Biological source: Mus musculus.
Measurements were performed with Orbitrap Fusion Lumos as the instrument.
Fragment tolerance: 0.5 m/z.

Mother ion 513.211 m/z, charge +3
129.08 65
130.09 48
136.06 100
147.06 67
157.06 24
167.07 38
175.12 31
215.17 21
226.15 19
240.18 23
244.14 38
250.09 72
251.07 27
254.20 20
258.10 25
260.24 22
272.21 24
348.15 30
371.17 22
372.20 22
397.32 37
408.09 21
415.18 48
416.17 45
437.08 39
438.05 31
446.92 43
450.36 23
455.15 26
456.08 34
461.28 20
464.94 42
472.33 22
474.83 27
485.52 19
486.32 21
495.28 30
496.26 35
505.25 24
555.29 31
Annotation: nothing assigned
Match: unknown
Neutral mass: 1536.611 Da